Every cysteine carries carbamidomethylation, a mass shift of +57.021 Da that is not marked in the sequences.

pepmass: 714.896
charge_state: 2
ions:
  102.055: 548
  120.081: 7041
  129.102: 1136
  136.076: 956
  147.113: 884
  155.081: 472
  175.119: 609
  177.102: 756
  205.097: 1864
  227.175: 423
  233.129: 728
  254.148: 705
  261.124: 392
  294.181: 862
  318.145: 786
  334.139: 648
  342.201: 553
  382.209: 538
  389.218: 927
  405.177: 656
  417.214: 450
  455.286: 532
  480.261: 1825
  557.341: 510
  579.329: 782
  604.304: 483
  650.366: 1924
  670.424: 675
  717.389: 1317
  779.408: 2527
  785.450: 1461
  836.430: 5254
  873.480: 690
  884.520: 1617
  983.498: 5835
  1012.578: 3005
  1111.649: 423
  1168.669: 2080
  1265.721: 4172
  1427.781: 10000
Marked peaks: 175.119 [y(1)]; 557.341 [y(5)]; 670.424 [y(6)]; 785.450 [y(7)]; 884.520 [y(8)]; 1012.578 [y(9)]; 1111.649 [y(10)]; 1168.669 [y(11)]; 1265.721 [y(12)]; 261.124 [b(2)]; 318.145 [b(3)]; 417.214 [b(4)]; 233.129 [a(2)]; 389.218 [a(4)]; 254.148 [PGV internal]; 342.201 [DIL internal]; 382.209 [PGVQ internal]; 136.076 [imm Y]
Top candidate: YPGVQVDILATPR (prob. 0.99)
Molecular formula: C65H105N17O19
Monoisotopic mass: 1427.7773 Da
Explained intensity: 31%
Backbone bonds with an ion: 9 of 12
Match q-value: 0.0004
Measured neutral mass: 1427.777 Da
Order taken from the database: L9-P12

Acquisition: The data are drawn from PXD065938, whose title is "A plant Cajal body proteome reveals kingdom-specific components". This one is from Nicotiana benthamiana. Sample conditions: material: leaf nuclear fractions and isolated Cajal bodies; extract: fluorescence-activated sorted nuclei and particles, crosslink reversed; method: label-free, Orbitrap Exploris 480, top20 HCD; pooled peak list. For digestion, trypsin was used. Charge deconvolution was applied to those fragments whose charge was readable.